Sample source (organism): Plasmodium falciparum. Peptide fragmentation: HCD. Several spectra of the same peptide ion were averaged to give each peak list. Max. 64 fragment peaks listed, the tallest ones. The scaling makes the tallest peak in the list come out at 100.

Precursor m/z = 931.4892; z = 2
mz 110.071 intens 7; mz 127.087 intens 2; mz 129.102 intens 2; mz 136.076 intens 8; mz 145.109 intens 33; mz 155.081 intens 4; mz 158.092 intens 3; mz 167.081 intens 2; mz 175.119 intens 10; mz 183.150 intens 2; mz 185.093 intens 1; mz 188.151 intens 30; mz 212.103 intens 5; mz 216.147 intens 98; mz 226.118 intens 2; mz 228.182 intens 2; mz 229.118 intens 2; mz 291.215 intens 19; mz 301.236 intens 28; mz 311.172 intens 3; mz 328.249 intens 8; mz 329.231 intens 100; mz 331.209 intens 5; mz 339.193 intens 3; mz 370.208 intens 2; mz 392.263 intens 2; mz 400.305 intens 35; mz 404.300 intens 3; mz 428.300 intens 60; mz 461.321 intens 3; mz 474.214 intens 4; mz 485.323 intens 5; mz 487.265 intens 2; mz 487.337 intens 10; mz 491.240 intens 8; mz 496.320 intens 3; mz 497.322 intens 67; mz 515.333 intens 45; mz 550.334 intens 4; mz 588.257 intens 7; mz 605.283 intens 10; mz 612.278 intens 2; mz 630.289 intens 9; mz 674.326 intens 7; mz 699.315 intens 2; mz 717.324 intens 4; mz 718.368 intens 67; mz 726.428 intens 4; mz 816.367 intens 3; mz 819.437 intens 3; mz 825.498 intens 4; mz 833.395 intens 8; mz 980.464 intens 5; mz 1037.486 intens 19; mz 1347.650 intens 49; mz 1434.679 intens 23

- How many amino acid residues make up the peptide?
  Peptide length = 17 residues.

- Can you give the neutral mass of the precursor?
  Take the m/z, subtract 1.00728, multiply what remains by 2, and you get 1860.964 Da.

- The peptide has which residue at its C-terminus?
  Arginine, i.e. R.

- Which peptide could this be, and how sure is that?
  1) [+144.1021]-AIVSPGGVGFDINC[+57.0215]GVR (0.99)

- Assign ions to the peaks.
  y1 (175.119), y3 (331.209), y4 (491.240), y5 (605.283), y6 (718.368), y7 (833.395), y8 (980.464), y9 (1037.486), y13 (1347.650), y13²⁺ (674.326), y14 (1434.679), b1 (216.147), b2 (329.231), b3 (428.300), b4 (515.333), b7 (726.428), b8 (825.498), y1-NH3 (158.092), y4-NH3 (474.214), y5-NH3 (588.257), y7-NH3 (816.367), b4-H2O (497.322), a1 (188.151), a2 (301.236), a3 (400.305), a4 (487.337), int(PG-CO) (127.087), int(PG) (155.081), int(SP-H2O) (167.081), int(SP) (185.093), int(PGG) (212.103), int(DI) (229.118), int(PGGV) (311.172), tag ion (145.109)

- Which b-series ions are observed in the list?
  b1, b2, b3, b4, b7 and b8.

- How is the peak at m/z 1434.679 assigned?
  The peak at m/z 1434.679 comes from y14, that is, the last 14 residues (SPGGVGFDINCGVR), charge 1+.

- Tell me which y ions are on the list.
  y1, y3, y4, y5, y6, y7, y8, y9, y13 and y14.